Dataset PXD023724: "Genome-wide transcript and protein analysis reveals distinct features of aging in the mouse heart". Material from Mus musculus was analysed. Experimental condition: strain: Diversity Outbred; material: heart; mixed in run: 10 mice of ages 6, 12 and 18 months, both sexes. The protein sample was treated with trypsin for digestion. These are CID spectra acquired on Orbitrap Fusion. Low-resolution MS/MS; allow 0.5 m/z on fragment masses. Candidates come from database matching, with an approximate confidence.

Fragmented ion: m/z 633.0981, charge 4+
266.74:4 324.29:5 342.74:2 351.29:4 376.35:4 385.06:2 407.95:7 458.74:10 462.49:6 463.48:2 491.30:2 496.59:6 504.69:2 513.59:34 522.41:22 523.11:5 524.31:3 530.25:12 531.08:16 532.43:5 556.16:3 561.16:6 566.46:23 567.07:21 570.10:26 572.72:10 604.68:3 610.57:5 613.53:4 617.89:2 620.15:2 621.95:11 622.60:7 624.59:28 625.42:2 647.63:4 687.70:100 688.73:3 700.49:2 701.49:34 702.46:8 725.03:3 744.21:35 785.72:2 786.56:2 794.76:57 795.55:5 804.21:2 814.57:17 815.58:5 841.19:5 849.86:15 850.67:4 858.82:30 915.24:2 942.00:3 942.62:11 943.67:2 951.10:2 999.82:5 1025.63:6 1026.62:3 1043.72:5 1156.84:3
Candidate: (+229.16)-DLNELQTLIEAHFEN(+0.98)RK(+229.16), 99%
Modified residues: a TMT 6/10/11-plex tag on the N-terminus, deamidation on N15 and a TMT 6/10/11-plex tag on K17
Calculated mass: 2528.3640 Da
Precursor error: -0.3 ppm
Cleavages seen: 11 of 16
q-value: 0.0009
Source protein: Troponin T, cardiac muscle (Tnnt2, P50752)
Species: Mus musculus
Precursor neutral mass: 2528.363 Da
Order taken from the database: D1-E4, I9-E10, F13-E14
Peak annotations:
mz,ion
376.35,y1
532.43,y2
324.29,y3(2+)
462.49,y5(2+)
531.08,y6(2+)
566.46,y7(2+)
687.70,y9(2+)
458.74,y9(3+)
744.21,y10(2+)
794.76,y11(2+)
530.25,y11(3+)
858.82,y12(2+)
572.72,y12(3+)
701.49,b4
814.57,b5
942.62,b6
1156.84,b8
804.21,b12(2+)
942.00,b14(2+)
999.82,b15(2+)
621.95,y8-H2O(2+)
1025.63,b7-H2O
570.10,b8-H2O(2+)
702.46,b4 M+1
815.58,b5 M+1
943.67,b6 M+1